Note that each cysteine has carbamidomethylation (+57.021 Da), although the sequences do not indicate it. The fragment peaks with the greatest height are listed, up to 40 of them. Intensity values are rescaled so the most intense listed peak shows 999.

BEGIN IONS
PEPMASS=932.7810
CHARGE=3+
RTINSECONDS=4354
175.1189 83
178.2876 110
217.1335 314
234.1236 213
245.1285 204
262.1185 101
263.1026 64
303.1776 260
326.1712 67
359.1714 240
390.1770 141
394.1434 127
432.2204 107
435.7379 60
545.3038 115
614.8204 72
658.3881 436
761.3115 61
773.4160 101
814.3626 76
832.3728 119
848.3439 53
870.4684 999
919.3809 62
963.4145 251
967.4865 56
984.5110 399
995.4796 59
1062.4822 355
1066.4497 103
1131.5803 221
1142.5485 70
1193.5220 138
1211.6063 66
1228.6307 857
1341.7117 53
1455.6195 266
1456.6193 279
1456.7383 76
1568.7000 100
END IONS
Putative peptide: NFQFASHMVMFDLPFNPDLLEQR
Reliability: 0.99
Elemental formula: C128H186N32O35S2
Calculated mass: 2795.3200 Da
Mass error: +0.4 ppm
Intensity explained: 93%
Bond coverage: 18 of 22
From protein: RNA polymerase-associated protein RapA (rapA, P60241)
Location: 571-593
Neutral mass: 2795.321 Da
Assigned peaks:
175.12 → y1
217.13 → PF-CO internal
234.12 → a2
245.13 → PF internal
262.12 → b2
263.10 → FD internal
303.18 → y2
326.17 → DLP internal
359.17 → PFN internal
390.18 → b3
394.14 → MFD internal
432.22 → y3
435.74 → y7 2+
545.30 → y4
614.82 → y10 2+
658.39 → y5
773.42 → y6
814.36 → b7-H2O
832.37 → b7
870.47 → y7
963.41 → b8
967.49 → y8-NH3
984.51 → y8
1062.48 → b9
1131.58 → y9
1193.52 → b10
1211.61 → y10-NH3
1228.63 → y10
1341.71 → y11
1455.62 → b12
1456.62 → b12 M+1
1456.74 → y12
1568.70 → b13

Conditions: The biological source of the sample is Escherichia coli. Sample details: run type: fraction series; strain: K12; material: affinity pull-down eluate from cell lysate; genotype: SPA-tagged yacL; treatment: anti-FLAG pull-down, bait YacL; extract: sulfo-SDA crosslinked tryptic peptides, peptide size exclusion fraction; fraction: SEC fraction 06. Protease: trypsin. The instrument in this experiment was Orbitrap Fusion Lumos.